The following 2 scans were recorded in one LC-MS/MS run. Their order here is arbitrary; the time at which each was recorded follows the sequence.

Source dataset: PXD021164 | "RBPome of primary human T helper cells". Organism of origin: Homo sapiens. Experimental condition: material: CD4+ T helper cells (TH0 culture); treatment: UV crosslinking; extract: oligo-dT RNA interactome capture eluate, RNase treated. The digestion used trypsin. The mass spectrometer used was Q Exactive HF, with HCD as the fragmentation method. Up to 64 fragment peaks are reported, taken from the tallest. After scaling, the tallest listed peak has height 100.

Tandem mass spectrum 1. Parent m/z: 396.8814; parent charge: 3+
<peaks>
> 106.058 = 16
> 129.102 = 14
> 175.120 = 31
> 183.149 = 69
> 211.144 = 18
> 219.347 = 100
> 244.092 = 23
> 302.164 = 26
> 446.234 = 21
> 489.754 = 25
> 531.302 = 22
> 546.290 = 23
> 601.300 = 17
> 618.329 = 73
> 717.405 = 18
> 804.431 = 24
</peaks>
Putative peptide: PLSSSVSNNKR [0.99]
Assigned peaks:
<peaks>
> 106.058 = 16 <unknown>
> 129.102 = 14 <unknown>
> 175.120 = 31 <y1>
> 183.149 = 69 <a2>
> 211.144 = 18 <b2>
> 219.347 = 100 <unknown>
> 244.092 = 23 <unknown>
> 302.164 = 26 <unknown>
> 446.234 = 21 <y8^2>
> 489.754 = 25 <y9^2>
> 531.302 = 22 <y4>
> 546.290 = 23 <y10^2>
> 601.300 = 17 <y5-NH3>
> 618.329 = 73 <y5>
> 717.405 = 18 <y6>
> 804.431 = 24 <y7>
</peaks>
Recorded at 20.5 min

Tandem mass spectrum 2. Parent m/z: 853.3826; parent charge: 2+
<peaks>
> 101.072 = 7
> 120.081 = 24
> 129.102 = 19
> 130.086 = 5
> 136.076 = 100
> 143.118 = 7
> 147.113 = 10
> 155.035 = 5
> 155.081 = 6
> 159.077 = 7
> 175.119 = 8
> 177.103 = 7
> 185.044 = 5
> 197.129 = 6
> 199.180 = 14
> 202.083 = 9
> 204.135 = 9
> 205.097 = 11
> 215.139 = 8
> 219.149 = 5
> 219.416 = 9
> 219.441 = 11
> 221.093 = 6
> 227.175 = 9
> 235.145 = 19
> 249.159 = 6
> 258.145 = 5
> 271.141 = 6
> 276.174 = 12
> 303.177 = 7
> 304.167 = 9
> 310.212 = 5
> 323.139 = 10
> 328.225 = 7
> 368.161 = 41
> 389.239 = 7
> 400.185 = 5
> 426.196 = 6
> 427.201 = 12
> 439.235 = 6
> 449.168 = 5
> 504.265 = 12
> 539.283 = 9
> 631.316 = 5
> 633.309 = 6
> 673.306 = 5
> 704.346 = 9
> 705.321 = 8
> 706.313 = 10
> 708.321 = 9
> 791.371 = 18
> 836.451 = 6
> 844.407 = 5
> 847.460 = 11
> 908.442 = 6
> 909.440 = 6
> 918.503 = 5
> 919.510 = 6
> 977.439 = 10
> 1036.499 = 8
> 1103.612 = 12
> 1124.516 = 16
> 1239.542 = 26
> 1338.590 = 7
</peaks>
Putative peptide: FGYVDFE(+57.02)SAEDLEK [0.90]
Assigned peaks:
<peaks>
> 101.072 = 7 <unknown>
> 120.081 = 24 <F immonium>
> 129.102 = 19 <y1-H2O>
> 130.086 = 5 <y1-NH3>
> 136.076 = 100 <Y immonium>
> 143.118 = 7 <unknown>
> 147.113 = 10 <y1>
> 155.035 = 5 <unknown>
> 155.081 = 6 <unknown>
> 159.077 = 7 <int SA>
> 175.119 = 8 <unknown>
> 177.103 = 7 <a2>
> 185.044 = 5 <unknown>
> 197.129 = 6 <unknown>
> 199.180 = 14 <unknown>
> 202.083 = 9 <unknown>
> 204.135 = 9 <unknown>
> 205.097 = 11 <b2>
> 215.139 = 8 <unknown>
> 219.149 = 5 <unknown>
> 219.416 = 9 <unknown>
> 219.441 = 11 <unknown>
> 221.093 = 6 <int GY>
> 227.175 = 9 <unknown>
> 235.145 = 19 <unknown>
> 249.159 = 6 <unknown>
> 258.145 = 5 <y2-H2O>
> 271.141 = 6 <unknown>
> 276.174 = 12 <unknown>
> 303.177 = 7 <unknown>
> 304.167 = 9 <unknown>
> 310.212 = 5 <unknown>
> 323.139 = 10 <unknown>
> 328.225 = 7 <unknown>
> 368.161 = 41 <b3>
> 389.239 = 7 <y3>
> 400.185 = 5 <unknown>
> 426.196 = 6 <unknown>
> 427.201 = 12 <unknown>
> 439.235 = 6 <unknown>
> 449.168 = 5 <int DFE(+57.02)>
> 504.265 = 12 <y4>
> 539.283 = 9 <unknown>
> 631.316 = 5 <unknown>
> 633.309 = 6 <y5>
> 673.306 = 5 <unknown>
> 704.346 = 9 <y6>
> 705.321 = 8 <unknown>
> 706.313 = 10 <unknown>
> 708.321 = 9 <unknown>
> 791.371 = 18 <y7>
> 836.451 = 6 <unknown>
> 844.407 = 5 <unknown>
> 847.460 = 11 <unknown>
> 908.442 = 6 <unknown>
> 909.440 = 6 <unknown>
> 918.503 = 5 <unknown>
> 919.510 = 6 <unknown>
> 977.439 = 10 <y8>
> 1036.499 = 8 <unknown>
> 1103.612 = 12 <unknown>
> 1124.516 = 16 <y9>
> 1239.542 = 26 <y10>
> 1338.590 = 7 <y11>
</peaks>
Recorded at 101.3 min